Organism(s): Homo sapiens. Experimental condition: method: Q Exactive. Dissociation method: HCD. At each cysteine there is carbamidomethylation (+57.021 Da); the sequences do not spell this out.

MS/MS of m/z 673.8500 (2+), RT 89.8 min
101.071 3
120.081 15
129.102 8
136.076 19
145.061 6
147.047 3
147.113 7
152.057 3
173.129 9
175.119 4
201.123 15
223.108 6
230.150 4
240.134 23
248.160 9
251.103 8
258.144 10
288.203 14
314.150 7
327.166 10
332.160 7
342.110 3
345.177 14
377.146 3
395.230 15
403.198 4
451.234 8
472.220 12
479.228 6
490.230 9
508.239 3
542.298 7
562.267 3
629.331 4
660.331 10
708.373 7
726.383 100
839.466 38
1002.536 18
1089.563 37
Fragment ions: 147.113 -> y(1) +K, 248.160 -> y(2) +T, 395.230 -> y(3) +F, 542.298 -> y(4) +F, 629.331 -> y(5) +S, 726.383 -> y(6) +P, 839.466 -> y(7) +L, 1002.536 -> y(8) +Y, 1089.563 -> y(9) +S, 145.061 -> b(2) +GS, 258.144 -> b(3) +I, 345.177 -> b(4) +S, 508.239 -> b(5) +Y, 129.102 -> y(1)-18, 708.373 -> y(6)-18, 240.134 -> b(3)-18, 327.166 -> b(4)-18, 490.230 -> b(5)-18, 230.150 -> a(3), 173.129 -> internal SI-28, 201.123 -> internal SI, 223.108 -> internal SY-28, 251.103 -> internal SY, 314.150 -> internal PSF-18, 332.160 -> internal PSF, 479.228 -> internal PSFF, 120.081 -> immonium F, 136.076 -> immonium Y
Match: GSISYLPSFFTK (prob. 99%)
PTMs: none
Calculated mass: 1345.6918 Da
Precursor error: -4.7 ppm
Explained intensity: 86%
Backbone bonds with an ion: 10 of 11
Species: Homo sapiens
Observed mass: 1345.685 Da